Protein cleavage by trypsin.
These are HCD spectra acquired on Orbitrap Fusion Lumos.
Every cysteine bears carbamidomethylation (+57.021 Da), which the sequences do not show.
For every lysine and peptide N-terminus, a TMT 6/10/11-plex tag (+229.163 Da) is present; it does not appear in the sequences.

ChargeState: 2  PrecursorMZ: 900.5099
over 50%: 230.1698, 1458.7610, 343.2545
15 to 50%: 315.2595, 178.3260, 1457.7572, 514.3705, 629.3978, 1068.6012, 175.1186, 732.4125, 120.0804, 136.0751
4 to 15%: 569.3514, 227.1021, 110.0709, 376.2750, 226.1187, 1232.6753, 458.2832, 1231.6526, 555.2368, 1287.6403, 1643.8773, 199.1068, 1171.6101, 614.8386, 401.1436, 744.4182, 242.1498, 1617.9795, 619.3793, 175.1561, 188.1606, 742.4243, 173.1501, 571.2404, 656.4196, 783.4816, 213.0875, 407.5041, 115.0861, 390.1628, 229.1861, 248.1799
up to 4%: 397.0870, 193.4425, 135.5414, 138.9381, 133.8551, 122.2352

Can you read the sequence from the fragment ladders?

The precursor at m/z 900.5099 with charge 2+ has a neutral mass of 1799.005 Da.

y ions read from the C-terminal end; the starting point is water plus a proton (19.018):
y1 175.1186: +156.1008 = R
y ion 514.3705: +339.2519 = a stretch of undetermined residues
y ion 629.3978: +115.0273 = D
y ion 744.4182: +115.0204 = D
y ion 1068.6012: +324.1830 = a stretch of undetermined residues
y ion 1231.6526: +163.0514 = Y
y ion 1457.7572: +226.1046 = a gap that could be E + P
From the last y ion up to MH+: 342.26 = L/I with the terminal +229.16

b series, read from the N-terminus, starting from a proton (1.007):
b1 343.2545: +342.2472 = L/I with the terminal +229.16
b3 569.3514: +226.0969 = a gap that could be E + P
b4 732.4125: +163.0611 = Y
b ion 1171.6101: +439.1976 = a stretch of undetermined residues

Together the steps give L[226.0969]Y[324.1830]DD[339.2519]R, with each open stretch written as its mass. L stands for leucine or isoleucine, which have the same mass.

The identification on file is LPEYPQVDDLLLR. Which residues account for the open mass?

The gap of 226.0969 is PE, calculated 226.095.
The gap of 324.1830 is PQV, calculated 324.180.
The gap of 339.2519 is LLL, calculated 339.252.
The whole peptide comes to 1799.003 Da, against 1799.005 measured.

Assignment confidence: 99%
Peak identities: [(136.0751, "imm(Y)"), (175.1186, "y1"), (199.1068, "PE-CO internal"), (226.1187, "PQ internal"), (227.1021, "PE internal"), (230.1698, "cleaved tag"), (315.2595, "a1"), (343.2545, "b1"), (390.1628, "PEY internal"), (514.3705, "y4"), (555.2368, "PQVDD internal"), (569.3514, "b3"), (629.3978, "y5"), (732.4125, "b4"), (744.4182, "y6"), (1068.6012, "y9"), (1171.6101, "b8"), (1231.6526, "y10"), (1457.7572, "y12")]